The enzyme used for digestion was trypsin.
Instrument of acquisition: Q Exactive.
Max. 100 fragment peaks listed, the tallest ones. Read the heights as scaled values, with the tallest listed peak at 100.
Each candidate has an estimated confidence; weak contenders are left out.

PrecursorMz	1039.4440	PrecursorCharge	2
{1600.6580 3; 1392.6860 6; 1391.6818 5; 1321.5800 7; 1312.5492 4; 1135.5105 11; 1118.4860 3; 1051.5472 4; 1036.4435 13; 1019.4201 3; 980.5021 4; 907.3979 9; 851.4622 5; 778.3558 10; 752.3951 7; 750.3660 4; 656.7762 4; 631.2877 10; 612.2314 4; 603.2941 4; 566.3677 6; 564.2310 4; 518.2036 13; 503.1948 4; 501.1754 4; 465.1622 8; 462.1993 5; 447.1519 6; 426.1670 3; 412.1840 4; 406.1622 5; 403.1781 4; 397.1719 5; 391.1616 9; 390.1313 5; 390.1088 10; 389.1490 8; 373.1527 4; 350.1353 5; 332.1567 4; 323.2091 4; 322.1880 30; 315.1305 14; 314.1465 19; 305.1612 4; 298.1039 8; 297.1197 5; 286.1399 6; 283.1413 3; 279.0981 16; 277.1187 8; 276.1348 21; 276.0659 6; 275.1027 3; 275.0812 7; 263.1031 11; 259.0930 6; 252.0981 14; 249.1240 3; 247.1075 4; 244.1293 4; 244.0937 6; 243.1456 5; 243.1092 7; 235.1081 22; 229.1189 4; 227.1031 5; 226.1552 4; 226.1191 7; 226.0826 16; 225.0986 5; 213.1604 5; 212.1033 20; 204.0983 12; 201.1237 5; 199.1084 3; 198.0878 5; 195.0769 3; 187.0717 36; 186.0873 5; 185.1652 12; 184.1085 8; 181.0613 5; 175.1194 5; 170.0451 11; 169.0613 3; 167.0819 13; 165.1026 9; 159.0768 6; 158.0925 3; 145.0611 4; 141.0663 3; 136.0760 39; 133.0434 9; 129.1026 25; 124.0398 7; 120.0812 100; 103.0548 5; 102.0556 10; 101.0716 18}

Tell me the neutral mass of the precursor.
2076.873 Da, obtained as 2 × (m/z − 1.00728).

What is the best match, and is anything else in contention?
1) KNC(cam)DLFEEVGEYDFQNA - near certain, 99%

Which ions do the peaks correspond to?
Imm-Q = 101.0716, Imm-E = 102.0556, Imm-F = 120.0812, Imm-C(cam) = 133.0434, Imm-Y = 136.0760, y2-18 = 186.0873, y2-17 = 187.0717, y2 = 204.0983, b2-17 = 226.1191, b2 = 243.1456, internal-EVG = 286.1399, y3-18 = 314.1465, y3-17 = 315.1305, y3 = 332.1567, internal-GEY = 350.1353, internal-C(cam)DL = 389.1490, internal-NC(cam)D = 390.1088, internal-DFQ = 391.1616, b3 = 403.1781, internal-FEE = 406.1622, internal-YDF = 426.1670, y4-17 = 462.1993, internal-GEYD = 465.1622, b4-17 = 501.1754, internal-NC(cam)DL = 503.1948, b4 = 518.2036, a5 = 603.2941, b5 = 631.2877, a6 = 750.3660, b6 = 778.3558, b7 = 907.3979, b8-17 = 1019.4201, b8 = 1036.4435, b9-17 = 1118.4860, b9 = 1135.5105, b11 = 1321.5800

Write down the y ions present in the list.
y2 and y3.

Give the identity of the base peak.
The identity of the m/z 120.0812 peak is Imm-F: the immonium ion of phenylalanine.

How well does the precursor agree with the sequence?
The error is 0.0 ppm relative to the theoretical m/z of 1039.4440.